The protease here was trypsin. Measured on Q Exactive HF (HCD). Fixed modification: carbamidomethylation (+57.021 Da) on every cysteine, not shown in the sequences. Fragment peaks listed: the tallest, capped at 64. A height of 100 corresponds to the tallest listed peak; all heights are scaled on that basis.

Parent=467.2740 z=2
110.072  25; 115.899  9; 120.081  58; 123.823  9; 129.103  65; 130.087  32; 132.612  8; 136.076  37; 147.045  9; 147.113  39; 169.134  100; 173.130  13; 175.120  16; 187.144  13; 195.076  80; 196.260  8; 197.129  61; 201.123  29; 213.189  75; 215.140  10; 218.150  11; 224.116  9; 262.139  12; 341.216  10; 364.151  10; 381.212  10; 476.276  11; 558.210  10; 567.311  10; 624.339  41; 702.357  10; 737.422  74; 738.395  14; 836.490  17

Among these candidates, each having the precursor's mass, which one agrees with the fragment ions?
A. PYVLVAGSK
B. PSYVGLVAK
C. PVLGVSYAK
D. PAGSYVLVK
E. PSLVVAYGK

Chosen: C (PVLGVSYAK). b and y ions matched: 2 for A, 3 for B, 8 for C, 2 for D and 2 for E.

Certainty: very strong
Assignments: 147.113: y_1, 218.150: y_2, 381.212: y_3, 567.311: y_5, 624.339: y_6, 737.422: y_7, 836.490: y_8, 197.129: b_2, 129.103: y_1-H2O, 130.087: y_1-NH3, 201.123: y_2-NH3, 169.134: a_2, 136.076: imm(Y)